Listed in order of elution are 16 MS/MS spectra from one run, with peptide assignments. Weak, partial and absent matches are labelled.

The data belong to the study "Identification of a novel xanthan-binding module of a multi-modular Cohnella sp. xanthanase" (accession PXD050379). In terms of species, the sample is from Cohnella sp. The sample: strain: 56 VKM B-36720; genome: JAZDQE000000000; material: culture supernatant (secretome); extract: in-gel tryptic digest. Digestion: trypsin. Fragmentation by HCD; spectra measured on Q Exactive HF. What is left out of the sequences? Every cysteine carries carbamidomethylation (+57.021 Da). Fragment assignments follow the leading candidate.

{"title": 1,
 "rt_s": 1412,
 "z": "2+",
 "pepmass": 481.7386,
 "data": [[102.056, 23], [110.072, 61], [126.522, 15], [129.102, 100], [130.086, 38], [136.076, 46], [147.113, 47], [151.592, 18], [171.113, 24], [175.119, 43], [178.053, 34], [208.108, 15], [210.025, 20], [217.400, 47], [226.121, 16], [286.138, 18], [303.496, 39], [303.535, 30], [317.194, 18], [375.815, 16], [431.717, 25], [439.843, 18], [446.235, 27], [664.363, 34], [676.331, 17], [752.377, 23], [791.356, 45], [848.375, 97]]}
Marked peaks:
175.119: y1 +R
317.194: y3 +AA
446.235: y4 +E
676.331: y6 +TE
791.356: y7 +D
848.375: y8 +G
171.113: b2 +IG
286.138: b3 +D
102.056: immonium E
What it could be: {"IGDTEEAAR picked at isotope +1": "99%"}
Monoisotopic mass: 960.4512 Da
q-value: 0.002

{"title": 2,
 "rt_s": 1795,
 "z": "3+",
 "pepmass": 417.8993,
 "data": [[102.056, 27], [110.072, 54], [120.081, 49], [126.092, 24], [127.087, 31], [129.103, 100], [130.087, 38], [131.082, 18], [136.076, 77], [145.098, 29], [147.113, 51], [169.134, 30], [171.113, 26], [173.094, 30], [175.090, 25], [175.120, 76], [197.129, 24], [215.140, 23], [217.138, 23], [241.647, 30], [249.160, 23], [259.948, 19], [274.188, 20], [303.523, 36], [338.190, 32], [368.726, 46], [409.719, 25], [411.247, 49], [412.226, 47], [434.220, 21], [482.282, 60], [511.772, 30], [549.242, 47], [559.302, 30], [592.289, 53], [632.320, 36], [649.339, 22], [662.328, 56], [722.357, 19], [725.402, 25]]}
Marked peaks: none made
What it could be: none found

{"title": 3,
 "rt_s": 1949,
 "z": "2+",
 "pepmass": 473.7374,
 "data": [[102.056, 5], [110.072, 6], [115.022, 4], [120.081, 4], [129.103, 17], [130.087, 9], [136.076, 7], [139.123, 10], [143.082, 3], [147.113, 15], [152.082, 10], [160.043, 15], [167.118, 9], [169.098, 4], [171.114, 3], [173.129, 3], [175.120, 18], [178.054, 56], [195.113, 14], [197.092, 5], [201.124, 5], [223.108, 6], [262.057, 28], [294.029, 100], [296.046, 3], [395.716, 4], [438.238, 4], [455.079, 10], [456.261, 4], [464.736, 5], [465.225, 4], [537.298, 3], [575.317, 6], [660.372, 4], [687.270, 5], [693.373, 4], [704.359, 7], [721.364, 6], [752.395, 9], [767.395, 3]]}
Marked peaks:
147.113: y1 +K
767.395: y7
687.270: b6
129.103: y1-18
130.087: y1-17
152.082: a1
464.736: precursor-18^2
465.225: precursor-17^2
110.072: immonium H
136.076: immonium Y
What it could be: {"(ac)-HSAYDALK": "40%"}

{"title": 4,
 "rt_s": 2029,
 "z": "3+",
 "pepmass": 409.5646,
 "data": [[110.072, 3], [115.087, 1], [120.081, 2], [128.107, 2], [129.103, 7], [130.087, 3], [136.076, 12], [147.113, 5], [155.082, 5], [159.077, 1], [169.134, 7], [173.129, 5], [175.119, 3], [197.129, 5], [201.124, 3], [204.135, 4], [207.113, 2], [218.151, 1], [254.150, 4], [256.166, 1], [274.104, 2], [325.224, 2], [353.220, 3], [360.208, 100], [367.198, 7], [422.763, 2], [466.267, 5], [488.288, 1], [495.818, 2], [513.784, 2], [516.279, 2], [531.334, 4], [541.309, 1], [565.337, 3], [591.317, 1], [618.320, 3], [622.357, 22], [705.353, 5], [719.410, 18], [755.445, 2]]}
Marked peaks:
147.113: y1 +K
541.309: y5
755.445: y7 +TL
513.784: y10^2 +GDV
201.124: b2 +VT
129.103: y1-18
130.087: y1-17
173.129: a2
110.072: immonium H
What it could be: {"VTGDVTLHGVTK": "75%"}

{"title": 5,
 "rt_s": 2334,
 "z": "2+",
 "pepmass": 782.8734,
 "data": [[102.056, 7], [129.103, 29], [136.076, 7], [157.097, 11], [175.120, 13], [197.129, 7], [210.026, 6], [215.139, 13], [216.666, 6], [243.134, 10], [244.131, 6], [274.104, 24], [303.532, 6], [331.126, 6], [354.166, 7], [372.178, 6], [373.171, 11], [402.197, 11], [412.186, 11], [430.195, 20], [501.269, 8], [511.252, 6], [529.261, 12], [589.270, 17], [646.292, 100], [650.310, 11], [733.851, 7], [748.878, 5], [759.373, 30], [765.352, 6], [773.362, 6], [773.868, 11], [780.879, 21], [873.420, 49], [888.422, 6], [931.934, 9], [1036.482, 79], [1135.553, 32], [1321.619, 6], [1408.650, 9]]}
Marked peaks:
175.120: y1 +R
589.270: y5
646.292: y6 +G
759.373: y7 +I
873.420: y8 +N
1036.482: y9 +Y
1135.553: y10 +V
1321.619: y12 +GE
1408.650: y13 +S
157.097: b2 +GV
244.131: b3 +S
430.195: b5 +GE
529.261: b6 +V
412.186: b5-18
511.252: b6-18
129.103: a2
402.197: a5
501.269: a6
773.868: precursor-18^2
274.104: internal SGE
373.171: internal VSGE
102.056: immonium E
136.076: immonium Y
What it could be: {"GVSGEVYNIGGNNER": "99%"}
Monoisotopic mass: 1563.7277 Da
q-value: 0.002

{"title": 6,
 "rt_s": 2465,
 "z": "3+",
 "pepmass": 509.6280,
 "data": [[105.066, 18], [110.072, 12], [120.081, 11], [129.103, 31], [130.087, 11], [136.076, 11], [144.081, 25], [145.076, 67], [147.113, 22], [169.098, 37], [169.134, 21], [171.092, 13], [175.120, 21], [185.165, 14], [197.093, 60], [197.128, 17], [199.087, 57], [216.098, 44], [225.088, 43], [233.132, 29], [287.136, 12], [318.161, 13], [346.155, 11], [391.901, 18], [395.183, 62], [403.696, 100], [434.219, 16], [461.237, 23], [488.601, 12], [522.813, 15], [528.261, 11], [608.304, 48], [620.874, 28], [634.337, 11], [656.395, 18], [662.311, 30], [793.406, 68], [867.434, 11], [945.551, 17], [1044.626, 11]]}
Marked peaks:
175.120: y1 +R
945.551: y8
1044.626: y9 +V
522.813: y9^2
620.874: y11^2 +PV
656.395: y12^2 +A
216.098: b2 +SQ
287.136: b3 +A
What it could be: {"SQAPVVSLQNVSK(me)R": "35%"}

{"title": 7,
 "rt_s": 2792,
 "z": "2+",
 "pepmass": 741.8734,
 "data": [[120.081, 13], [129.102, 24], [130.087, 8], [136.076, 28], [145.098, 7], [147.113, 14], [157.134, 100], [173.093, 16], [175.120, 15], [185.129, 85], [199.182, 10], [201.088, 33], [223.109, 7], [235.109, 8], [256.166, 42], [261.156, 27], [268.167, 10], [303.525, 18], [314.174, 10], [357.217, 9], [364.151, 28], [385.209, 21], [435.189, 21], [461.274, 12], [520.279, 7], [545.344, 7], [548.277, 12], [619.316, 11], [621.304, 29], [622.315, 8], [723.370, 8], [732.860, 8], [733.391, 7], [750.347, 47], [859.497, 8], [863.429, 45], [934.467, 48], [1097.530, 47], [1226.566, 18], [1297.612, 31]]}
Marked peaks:
147.113: y1 +K
261.156: y2 +N
461.274: y4 +SI
621.304: y5 +C
750.347: y6 +E
863.429: y7 +I
934.467: y8 +A
1097.530: y9 +Y
1226.566: y10 +E
1297.612: y11 +A
185.129: b2 +AI
256.166: b3 +A
385.209: b4 +E
548.277: b5 +Y
619.316: b6 +A
129.102: y1-18
130.087: y1-17
357.217: y3-17
157.134: a2
520.279: a5
732.860: precursor-17^2
173.093: internal AE-28
201.088: internal AE
235.109: internal YA
314.174: internal IAE
364.151: internal AEY
435.189: internal AEYA
136.076: immonium Y
What it could be: {"AIAEYAIECSINK picked at isotope +1": "99%"}
Monoisotopic mass: 1480.7232 Da
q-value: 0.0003

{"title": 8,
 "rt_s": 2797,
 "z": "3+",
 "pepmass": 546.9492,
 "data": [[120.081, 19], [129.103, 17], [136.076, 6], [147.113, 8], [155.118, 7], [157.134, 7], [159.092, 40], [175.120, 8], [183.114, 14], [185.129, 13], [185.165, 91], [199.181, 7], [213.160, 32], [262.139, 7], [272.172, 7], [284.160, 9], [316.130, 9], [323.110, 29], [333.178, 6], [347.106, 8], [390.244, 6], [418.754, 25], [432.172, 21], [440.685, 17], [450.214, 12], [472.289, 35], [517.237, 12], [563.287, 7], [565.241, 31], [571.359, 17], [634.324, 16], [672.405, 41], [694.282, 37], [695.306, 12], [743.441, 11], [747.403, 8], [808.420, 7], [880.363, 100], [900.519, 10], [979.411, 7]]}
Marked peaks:
147.113: y1 +K
262.139: y2 +D
333.178: y3 +A
563.287: y5 +MV
634.324: y6 +A
747.403: y7 +I
129.103: y1-18
120.081: immonium F
What it could be: {"SKPTNSEFIAMVADK picked at isotope +1": "90%"}
Monoisotopic mass: 1636.8131 Da
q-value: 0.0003

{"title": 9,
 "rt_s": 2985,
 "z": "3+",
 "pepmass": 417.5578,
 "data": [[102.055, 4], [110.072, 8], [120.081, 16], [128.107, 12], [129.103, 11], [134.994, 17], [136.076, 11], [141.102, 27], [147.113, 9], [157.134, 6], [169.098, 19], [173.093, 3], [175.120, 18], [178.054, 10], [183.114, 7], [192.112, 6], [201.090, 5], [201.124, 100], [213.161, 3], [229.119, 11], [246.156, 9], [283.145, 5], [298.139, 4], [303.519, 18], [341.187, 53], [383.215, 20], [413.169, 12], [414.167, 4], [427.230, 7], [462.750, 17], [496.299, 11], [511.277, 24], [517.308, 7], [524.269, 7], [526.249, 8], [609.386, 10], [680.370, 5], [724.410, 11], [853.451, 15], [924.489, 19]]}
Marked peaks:
175.120: y1 +R
246.156: y2 +A
383.215: y3 +H
192.112: y3^2
496.299: y4 +L
609.386: y5 +L
724.410: y6 +D
853.451: y7 +E
427.230: y7^2
924.489: y8 +A
462.750: y8^2
511.277: y9^2 +P
341.187: y9^3
229.119: b2 +DL
526.249: b5 +PAE
201.124: a2
141.102: internal PA-28
169.098: internal PA
298.139: internal PAE
413.169: internal PAED
102.055: immonium E
110.072: immonium H
What it could be: {"DLPAEDLLHAR picked at isotope +1": "99%"}
Monoisotopic mass: 1248.6463 Da
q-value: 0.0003

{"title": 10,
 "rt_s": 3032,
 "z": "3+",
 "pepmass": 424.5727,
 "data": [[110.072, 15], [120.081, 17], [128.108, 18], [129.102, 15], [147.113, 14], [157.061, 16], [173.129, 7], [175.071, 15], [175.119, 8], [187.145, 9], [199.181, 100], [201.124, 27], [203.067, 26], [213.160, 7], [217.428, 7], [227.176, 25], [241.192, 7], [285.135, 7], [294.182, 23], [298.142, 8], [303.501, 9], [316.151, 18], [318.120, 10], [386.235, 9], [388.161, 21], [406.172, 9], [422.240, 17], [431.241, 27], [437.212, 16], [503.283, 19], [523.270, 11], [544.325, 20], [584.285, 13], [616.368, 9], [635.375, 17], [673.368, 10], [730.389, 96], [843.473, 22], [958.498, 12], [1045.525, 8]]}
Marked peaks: none made
What it could be: unassigned

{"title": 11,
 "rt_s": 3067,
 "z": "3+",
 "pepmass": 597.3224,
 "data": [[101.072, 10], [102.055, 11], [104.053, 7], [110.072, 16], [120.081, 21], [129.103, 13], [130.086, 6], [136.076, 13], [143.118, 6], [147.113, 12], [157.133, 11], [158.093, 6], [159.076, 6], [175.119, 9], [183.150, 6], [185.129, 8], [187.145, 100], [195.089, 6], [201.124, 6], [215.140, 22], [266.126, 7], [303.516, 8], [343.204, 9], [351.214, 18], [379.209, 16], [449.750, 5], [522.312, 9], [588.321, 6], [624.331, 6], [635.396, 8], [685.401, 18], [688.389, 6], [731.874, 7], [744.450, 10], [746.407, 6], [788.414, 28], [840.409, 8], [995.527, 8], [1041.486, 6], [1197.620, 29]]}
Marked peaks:
147.113: y1 +K
685.401: y6
343.204: y6^2
129.103: y1-18
130.086: y1-17
101.072: a1
102.055: immonium E
104.053: immonium M
136.076: immonium Y
What it could be: {"QSMPLYAAELPLGDRK picked at isotope +1": "40%", "QGDLLREAARYIDAAK": "20%"}
Different peptides fit this precursor.

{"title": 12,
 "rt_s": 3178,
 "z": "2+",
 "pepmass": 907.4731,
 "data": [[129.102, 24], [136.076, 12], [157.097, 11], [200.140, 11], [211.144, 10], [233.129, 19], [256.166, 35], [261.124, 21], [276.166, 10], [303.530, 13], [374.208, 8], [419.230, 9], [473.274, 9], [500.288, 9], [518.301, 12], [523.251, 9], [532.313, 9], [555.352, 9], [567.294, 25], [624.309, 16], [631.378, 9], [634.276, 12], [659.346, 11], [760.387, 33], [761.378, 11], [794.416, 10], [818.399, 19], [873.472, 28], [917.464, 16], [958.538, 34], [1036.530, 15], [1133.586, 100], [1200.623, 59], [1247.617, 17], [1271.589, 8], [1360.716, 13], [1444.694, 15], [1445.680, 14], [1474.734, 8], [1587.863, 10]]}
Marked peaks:
276.166: y2 +TR
634.276: y5 +END
818.399: y7 +AI
917.464: y8 +V
1200.623: y11 +PSV
1444.694: y13 +DE
157.097: b2 +GV
256.166: b3 +V
129.102: a2
What it could be: {"GVVLDEPSVVAIENDTR picked at isotope +1": "99%"}
Monoisotopic mass: 1811.9265 Da
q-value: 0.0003

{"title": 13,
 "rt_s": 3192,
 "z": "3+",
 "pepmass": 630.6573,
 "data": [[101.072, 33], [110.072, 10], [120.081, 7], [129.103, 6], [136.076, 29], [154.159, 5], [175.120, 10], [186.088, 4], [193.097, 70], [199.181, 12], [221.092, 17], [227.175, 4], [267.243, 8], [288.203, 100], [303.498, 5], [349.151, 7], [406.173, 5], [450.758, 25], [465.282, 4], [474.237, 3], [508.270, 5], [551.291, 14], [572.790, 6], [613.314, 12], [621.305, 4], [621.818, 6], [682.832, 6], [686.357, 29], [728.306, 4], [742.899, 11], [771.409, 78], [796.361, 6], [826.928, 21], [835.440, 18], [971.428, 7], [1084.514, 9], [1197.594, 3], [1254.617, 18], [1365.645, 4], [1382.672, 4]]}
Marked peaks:
175.120: y1 +R
288.203: y2 +L
450.758: y7^2
508.270: y8^2 +D
572.790: y9^2 +Q(deam)
686.357: y11^2 +LN
742.899: y12^2 +L
771.409: y13^2 +G
835.440: y14^2 +Q
221.092: b2 +GY
349.151: b3 +Q
406.173: b4 +G
613.314: y5-18
621.305: y10-17^2
826.928: y14-17^2
193.097: a2
186.088: internal QG
199.181: internal LL-28
227.175: internal LL
101.072: immonium Q
136.076: immonium Y
What it could be: {"GYQGLLNQ(deam)DLRPMDLR": "90%", "GYQGLLN(deam)QDLRPMDLR": "10%"}
Positional isomers that this scan does not fully resolve.
Monoisotopic mass: 1888.9465 Da
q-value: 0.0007

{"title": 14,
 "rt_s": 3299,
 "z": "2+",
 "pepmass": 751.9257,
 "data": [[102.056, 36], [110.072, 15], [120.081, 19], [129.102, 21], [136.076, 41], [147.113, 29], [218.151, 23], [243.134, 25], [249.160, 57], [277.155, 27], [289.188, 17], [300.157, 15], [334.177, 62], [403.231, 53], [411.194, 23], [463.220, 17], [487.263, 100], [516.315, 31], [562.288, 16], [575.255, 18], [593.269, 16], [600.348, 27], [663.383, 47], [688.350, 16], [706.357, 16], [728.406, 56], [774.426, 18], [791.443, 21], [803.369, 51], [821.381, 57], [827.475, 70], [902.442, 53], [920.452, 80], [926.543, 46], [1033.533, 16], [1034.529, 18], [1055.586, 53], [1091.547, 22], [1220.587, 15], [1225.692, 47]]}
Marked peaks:
487.263: y4
600.348: y5 +I
728.406: y6 +Q
827.475: y7 +V
926.543: y8 +V
1055.586: y9 +E
1225.692: y11 +GL
277.155: b2 +IY
334.177: b3 +G
249.160: a2
243.134: internal LE
300.157: internal GLE
463.220: internal YGLE
102.056: immonium E
136.076: immonium Y
What it could be: {"IYGLEVVQIPTNR picked at isotope +1": "99%"}
Monoisotopic mass: 1500.8300 Da
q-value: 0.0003

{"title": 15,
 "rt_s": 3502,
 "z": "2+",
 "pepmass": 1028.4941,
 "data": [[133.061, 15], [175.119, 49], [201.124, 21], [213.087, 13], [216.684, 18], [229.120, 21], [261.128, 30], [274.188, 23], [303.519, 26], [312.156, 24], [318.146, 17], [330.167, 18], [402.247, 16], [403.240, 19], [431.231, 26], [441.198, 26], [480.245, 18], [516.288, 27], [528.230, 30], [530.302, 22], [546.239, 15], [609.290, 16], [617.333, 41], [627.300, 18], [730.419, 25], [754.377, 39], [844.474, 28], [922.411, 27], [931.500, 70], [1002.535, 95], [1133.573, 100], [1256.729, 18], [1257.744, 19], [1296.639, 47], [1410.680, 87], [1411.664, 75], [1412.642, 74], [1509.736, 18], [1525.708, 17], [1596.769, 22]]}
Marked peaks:
175.119: y1 +R
274.188: y2 +V
402.247: y3 +Q
516.288: y4 +N
617.333: y5 +T
730.419: y6 +L
844.474: y7 +N
931.500: y8 +S
1002.535: y9 +A
1133.573: y10 +M
1296.639: y11 +Y
1410.680: y12 +N
1509.736: y13 +V
1596.769: y14 +S
229.120: b2 +DL
330.167: b3 +T
546.239: b5 +ES
922.411: b8 +VNY
312.156: b3-18
441.198: b4-18
528.230: b5-18
627.300: b6-18
201.124: a2
What it could be: {"DLTESVNYMASNLTNQVR picked at isotope +1": "99%"}
Monoisotopic mass: 2053.9739 Da
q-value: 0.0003

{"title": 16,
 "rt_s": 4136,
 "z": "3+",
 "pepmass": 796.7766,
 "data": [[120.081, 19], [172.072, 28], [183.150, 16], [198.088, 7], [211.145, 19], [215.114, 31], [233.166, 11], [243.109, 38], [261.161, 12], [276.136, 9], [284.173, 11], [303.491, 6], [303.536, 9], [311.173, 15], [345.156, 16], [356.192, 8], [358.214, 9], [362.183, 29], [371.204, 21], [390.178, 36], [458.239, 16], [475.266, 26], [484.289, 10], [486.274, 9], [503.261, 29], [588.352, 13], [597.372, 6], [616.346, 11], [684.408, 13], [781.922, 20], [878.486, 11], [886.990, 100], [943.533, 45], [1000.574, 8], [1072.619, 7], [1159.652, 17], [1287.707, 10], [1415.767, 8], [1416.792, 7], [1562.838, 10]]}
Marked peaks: none made
What it could be: none found